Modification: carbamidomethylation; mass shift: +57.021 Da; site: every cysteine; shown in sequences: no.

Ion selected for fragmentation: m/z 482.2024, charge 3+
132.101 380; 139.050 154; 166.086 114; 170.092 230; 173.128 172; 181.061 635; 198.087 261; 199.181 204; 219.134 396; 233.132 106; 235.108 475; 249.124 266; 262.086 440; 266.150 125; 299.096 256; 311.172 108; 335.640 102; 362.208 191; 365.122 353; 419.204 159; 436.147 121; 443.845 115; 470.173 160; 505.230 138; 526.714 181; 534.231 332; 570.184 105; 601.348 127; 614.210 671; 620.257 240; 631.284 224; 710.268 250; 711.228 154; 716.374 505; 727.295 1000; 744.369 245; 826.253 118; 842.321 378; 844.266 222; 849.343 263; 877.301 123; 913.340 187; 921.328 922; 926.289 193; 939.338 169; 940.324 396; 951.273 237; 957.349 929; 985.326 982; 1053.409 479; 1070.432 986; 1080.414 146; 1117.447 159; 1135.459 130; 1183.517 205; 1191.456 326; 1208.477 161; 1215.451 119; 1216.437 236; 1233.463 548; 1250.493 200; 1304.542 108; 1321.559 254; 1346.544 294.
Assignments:
| m/z | ion |
|---|---|
| 132.101 | y_1+ |
| 727.295 | y_7+ |
| 842.321 | y_8+ |
| 957.349 | y_9+ |
| 1070.432 | y_10+ |
| 1183.517 | y_11+ |
| 262.086 | b_2+ |
| 985.326 | b_9+ |
| 710.268 | y_7-NH3+ |
| 939.338 | y_9-H2O+ |
| 940.324 | y_9-NH3+ |
| 1053.409 | y_10-NH3+ |
| 198.087 | b_2-CH4SO+ |
| 311.172 | b_3-CH4SO+ |
| 921.328 | b_9-CH4SO+ |
| 1135.459 | b_11-CH4SO+ |
Rank 1: NM(+15.99)ILDDGGDLTNL, carrying a calcium ion in place of two protons (+37.947 Da) at an undetermined site (prob. 90%)
Precursor neutral mass: 1443.585 Da

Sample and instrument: The sample was obtained from Caenorhabditis elegans. The digesting enzyme was chymotrypsin.